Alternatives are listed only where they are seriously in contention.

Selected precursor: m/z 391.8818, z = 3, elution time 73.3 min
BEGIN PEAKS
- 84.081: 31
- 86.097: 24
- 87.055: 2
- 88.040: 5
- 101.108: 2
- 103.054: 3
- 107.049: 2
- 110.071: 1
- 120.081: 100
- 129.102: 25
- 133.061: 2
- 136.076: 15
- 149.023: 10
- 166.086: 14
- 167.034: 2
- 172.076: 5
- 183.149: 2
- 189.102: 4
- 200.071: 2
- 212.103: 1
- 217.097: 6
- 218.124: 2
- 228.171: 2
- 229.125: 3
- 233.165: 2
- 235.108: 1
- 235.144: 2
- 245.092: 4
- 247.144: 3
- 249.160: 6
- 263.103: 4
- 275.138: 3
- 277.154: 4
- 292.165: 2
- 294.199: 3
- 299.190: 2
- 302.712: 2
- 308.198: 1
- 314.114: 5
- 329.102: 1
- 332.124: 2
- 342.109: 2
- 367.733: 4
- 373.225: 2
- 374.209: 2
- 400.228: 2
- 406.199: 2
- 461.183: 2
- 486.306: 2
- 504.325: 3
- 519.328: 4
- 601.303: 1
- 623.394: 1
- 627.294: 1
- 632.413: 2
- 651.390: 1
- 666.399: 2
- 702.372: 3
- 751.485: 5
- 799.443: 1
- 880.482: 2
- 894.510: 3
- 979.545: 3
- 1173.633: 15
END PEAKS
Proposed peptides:
  KYVKIFDNF | 99%
Monoisotopic mass: 1172.6230 Da
Precursor mass error: +0.5 ppm
Neutral mass: 1172.624 Da
Order not shown by the fragments: K1-Y2, V3-K4, F6-D7
Annotation: 84.081 imm K-NH3; 86.097 imm L/I; 87.055 imm N; 88.040 imm D; 101.108 a1; 120.081 imm F; 136.076 imm Y; 166.086 y1; 228.171 int(VK); 263.103 y2-NH3; 275.138 b2-NH3; 292.165 b2; 308.198 b5-NH3++; 373.225 b3-H2O; 374.209 b3-NH3; 519.328 b4; 632.413 b5; 894.510 b7; 1173.633 p

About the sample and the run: The sample analysed here came from Homo sapiens. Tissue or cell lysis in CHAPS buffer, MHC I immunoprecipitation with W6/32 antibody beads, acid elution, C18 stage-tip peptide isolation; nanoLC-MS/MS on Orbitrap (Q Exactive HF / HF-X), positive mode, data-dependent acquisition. Recorded for this sample: extract: MHC class I immunoprecipitated peptides. The peptides were not produced by a protease digestion step.